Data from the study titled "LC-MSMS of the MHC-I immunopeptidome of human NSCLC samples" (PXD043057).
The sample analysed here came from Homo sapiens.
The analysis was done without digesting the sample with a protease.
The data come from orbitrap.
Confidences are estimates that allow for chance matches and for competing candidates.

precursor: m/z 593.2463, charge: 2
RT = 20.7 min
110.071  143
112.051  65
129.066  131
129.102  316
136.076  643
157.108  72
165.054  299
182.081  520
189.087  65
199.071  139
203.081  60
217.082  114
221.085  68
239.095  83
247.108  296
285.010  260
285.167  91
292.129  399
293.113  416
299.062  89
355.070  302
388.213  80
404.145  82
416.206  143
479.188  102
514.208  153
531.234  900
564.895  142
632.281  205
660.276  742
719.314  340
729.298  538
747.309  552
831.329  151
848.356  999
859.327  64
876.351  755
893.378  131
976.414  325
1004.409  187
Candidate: RQMDESEQY
Confidence in the match: confident, 99%
PTMs: none; Matched intensity: 75%; Measured neutral mass: 1184.478 Da
Fragment ions:
imm Y 136.076
y(1) 182.081
internal ES-CO 189.087
internal ES-H2O 199.071
internal ES 217.082
b(2) 285.167
y(2)-H2O 292.129
y(2)-NH3 293.113
a(3) 388.213
b(3) 416.206
b(4)-NH3 514.208
b(4) 531.234
a(5) 632.281
b(5) 660.276
a(6) 719.314
b(6)-H2O 729.298
b(6) 747.309
a(7) 848.356
b(7)-NH3 859.327
b(7) 876.351
a(8) 976.414
b(8) 1004.409